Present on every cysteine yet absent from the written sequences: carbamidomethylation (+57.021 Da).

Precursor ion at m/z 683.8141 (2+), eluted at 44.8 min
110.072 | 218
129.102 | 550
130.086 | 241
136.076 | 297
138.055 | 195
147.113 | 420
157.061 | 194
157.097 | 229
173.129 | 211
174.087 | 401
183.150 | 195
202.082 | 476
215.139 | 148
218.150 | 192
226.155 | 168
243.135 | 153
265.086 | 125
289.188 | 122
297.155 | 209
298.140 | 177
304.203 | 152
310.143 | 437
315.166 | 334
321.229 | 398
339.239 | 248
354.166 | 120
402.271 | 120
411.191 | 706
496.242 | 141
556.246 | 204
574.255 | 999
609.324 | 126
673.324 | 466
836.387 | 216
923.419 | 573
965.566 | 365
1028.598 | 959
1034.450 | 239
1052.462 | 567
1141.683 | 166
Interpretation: NSLESYVYTM[Dioxidation]K
Probability: 90%
PTMs: dioxidation on M10; Formula: C59H91N13O22S; Calculated monoisotopic mass: 1365.6122 Da; Precursor error: +1.0 ppm; Backbone bonds with an ion: 9 of 10; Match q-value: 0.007; Measured neutral mass: 1365.614 Da
Peak annotations:
129.102 y1-H2O
130.086 y1-NH3
136.076 imm. Y
147.113 y1
174.087 a2
202.082 b2
215.139 int. LE-CO
243.135 int. LE
265.086 int. TM[Dioxidation]
297.155 b3-H2O
298.140 b3-NH3
310.143 y2
315.166 b3
411.191 y3
556.246 y4-H2O
574.255 y4
673.324 y5
836.387 y6
923.419 y7
1034.450 y8-H2O
1052.462 y8

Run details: Material from Schistosoma mansoni was analysed. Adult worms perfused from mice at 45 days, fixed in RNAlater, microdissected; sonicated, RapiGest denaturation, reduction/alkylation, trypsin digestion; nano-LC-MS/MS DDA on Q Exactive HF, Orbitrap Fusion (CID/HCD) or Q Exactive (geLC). Recorded for this sample: material: esophageal fragment; time: adult, 45 days after mouse infection. Digested with trypsin.